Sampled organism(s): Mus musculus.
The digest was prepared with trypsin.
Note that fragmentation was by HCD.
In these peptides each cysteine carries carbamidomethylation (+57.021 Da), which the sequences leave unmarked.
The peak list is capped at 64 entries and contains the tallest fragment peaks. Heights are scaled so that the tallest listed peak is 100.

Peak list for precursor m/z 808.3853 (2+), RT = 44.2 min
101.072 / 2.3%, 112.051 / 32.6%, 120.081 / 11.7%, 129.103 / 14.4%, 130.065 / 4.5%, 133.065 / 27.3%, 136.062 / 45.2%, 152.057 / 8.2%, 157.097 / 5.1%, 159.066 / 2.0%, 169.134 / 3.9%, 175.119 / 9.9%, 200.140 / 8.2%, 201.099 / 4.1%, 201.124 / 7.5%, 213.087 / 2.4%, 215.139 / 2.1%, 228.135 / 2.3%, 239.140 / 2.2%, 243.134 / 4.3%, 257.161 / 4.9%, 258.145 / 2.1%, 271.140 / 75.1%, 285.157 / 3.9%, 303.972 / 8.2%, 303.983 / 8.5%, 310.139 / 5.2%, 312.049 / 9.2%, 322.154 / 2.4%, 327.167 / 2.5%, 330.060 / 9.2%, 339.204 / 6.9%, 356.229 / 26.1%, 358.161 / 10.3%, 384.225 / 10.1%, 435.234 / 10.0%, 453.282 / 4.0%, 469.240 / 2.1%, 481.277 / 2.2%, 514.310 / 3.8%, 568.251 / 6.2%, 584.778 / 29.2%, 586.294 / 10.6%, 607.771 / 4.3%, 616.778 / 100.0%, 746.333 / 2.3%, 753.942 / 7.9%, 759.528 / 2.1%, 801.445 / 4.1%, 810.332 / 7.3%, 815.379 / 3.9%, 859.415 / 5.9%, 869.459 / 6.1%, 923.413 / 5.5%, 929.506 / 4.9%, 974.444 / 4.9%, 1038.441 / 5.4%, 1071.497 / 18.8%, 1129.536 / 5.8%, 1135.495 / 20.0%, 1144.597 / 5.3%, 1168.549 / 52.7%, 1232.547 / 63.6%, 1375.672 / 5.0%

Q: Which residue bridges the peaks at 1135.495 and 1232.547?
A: Gap: 97.052 | Match: proline (P) | Residue mass: 97.053

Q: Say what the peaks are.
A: y1 = 175.119 | y2 = 322.154 | y6 = 810.332 | y7 = 923.413 | y8 = 1038.441 | y9 = 1135.495 | y9^2+ = 568.251 | y10 = 1232.547 | y10^2+ = 616.778 | b2 = 157.097 | b3 = 271.140 | b4 = 384.225 | b5 = 481.277 | y6-CH4SO = 746.333 | y7-CH4SO = 859.415 | y8-CH4SO = 974.444 | y9-CH4SO = 1071.497 | y10-CH4SO = 1168.549 | y10-CH4SO^2+ = 584.778 | y10-H2O^2+ = 607.771 | a2 = 129.103 | a4 = 356.229 | a5 = 453.282 | int(NL-CO) = 200.140 | int(PD) = 213.087 | int(IT) = 215.139 | int(NL) = 228.135 | int(GNL) = 285.157 | int(PPD) = 310.139

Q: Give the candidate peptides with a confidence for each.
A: VGNLPPDITEEEM[Oxidation]R (confidence 0.99)

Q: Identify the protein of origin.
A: Non-POU domain-containing octamer-binding protein (Nono, Q99K48), residues 80 to 93.

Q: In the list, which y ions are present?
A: y1, y2, y6, y7, y8, y9 and y10.

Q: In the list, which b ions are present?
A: b2, b3, b4 and b5.